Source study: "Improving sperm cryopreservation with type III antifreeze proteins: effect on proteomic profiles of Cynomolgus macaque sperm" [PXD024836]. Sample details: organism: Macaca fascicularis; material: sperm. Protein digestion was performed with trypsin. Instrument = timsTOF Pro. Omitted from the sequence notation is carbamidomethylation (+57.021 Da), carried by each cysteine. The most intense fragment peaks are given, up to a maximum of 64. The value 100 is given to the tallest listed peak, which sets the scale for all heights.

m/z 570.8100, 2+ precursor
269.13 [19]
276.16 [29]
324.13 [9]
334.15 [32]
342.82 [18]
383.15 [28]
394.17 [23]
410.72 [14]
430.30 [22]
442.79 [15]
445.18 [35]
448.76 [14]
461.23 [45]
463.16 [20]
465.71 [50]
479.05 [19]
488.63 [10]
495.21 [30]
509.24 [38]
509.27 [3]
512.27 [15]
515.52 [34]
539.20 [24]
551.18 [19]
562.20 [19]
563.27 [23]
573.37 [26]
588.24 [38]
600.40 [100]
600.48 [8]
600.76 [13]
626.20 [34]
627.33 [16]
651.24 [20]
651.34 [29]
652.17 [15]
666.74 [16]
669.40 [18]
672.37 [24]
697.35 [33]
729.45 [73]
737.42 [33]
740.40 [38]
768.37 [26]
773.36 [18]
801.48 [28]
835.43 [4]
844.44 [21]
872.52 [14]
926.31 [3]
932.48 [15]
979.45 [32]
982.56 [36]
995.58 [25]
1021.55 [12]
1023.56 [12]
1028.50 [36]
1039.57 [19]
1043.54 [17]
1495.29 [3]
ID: TGQ(-17.03)AAELGGLLK
Confidence: low
Observed mass: 1139.605 Da
Fragment assignments:
int Q(-17.03)AAE: 383.15
b5-H2O+: 394.17
y4+: 430.30
y6+: 600.40
y7+: 729.45
b9+: 768.37
y10+: 982.56
y11-H2O+: 1021.55
y11+: 1039.57